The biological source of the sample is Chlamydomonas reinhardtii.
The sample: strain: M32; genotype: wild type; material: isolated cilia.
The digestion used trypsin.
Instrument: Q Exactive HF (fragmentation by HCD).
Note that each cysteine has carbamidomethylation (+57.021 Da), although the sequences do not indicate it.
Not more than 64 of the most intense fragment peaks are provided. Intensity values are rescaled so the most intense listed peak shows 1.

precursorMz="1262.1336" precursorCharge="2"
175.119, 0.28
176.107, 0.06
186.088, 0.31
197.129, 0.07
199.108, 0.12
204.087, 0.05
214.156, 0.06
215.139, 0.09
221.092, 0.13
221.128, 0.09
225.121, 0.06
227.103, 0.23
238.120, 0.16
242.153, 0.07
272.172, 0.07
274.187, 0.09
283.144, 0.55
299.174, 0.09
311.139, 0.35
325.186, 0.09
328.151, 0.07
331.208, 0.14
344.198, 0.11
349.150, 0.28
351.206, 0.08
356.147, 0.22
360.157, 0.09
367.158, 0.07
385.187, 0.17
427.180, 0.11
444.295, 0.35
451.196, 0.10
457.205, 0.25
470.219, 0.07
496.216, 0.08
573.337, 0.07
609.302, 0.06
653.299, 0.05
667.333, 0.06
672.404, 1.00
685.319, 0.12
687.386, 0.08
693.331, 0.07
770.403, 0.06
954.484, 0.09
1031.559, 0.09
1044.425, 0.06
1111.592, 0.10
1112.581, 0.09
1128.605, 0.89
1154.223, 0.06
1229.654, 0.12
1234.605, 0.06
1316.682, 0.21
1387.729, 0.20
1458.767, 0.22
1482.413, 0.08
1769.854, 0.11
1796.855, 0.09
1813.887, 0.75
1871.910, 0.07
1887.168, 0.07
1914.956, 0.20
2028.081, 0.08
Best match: FYGQLTPEEAASTPPFDVELGVR, firm, 99%
Chemical formula: C115H171N27O37
Bond coverage: 16 of 22
Stretches of unproven order: F1-Y2, G3-Q4, P7-E9, P15-D17
Labelled peaks:
175.119 y1
186.088 GQ internal
197.129 LT-H2O internal
199.108 TP internal
214.156 QL-CO internal
215.139 LT internal
221.092 YG internal
227.103 PE internal
242.153 QL internal
274.187 y2
283.144 a2
299.174 GQL internal
311.139 b2
328.151 TPE internal
331.208 y3
349.150 YGQ internal
356.147 PEE internal
360.157 PFD internal
427.180 PEEA internal
444.295 y4
457.205 PPFD internal
496.216 b4
573.337 y5
609.302 b5
672.404 y6
685.319 PPFDVE internal
693.331 b6-NH3
770.403 y7-NH3
1031.559 y9
1111.592 y10-NH3
1128.605 y10
1229.654 y11
1316.682 y12
1387.729 y13
1458.767 y14
1796.855 y17-NH3
1813.887 y17
1914.956 y18